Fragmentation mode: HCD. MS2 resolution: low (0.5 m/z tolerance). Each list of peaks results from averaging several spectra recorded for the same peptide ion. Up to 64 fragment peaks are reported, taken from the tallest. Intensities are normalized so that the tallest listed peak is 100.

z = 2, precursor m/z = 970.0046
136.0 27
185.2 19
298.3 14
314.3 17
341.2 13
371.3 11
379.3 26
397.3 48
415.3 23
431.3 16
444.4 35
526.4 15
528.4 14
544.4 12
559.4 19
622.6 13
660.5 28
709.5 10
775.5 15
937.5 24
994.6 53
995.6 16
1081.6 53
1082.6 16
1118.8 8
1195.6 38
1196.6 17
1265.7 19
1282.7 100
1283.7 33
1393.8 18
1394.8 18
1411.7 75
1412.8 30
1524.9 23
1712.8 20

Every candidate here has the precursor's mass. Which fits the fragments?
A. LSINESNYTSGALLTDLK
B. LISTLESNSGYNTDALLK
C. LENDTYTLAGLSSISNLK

It is B, LISTLESNSGYNTDALLK. Ion types: b and y; matched: 1 for A, 14 for B and 0 for C.

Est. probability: 99%
Explained peaks:
1282.7	y12
1411.7	y13
994.6	y9
1081.6	y10
397.3	b4-H2O
1195.6	y11
444.4	y4
1283.7	y12 13C
1412.8	y13 13C
660.5	y6
136.0	Y immonium
937.5	y8
1524.9	y14
415.3	b4
1712.8	y16
559.4	y5
1265.7	y12-NH3
1393.8	y13-H2O
1394.8	y13-H2O 13C
314.3	b3
1196.6	y11 13C
995.6	y9 13C
1082.6	y10 13C
528.4	b5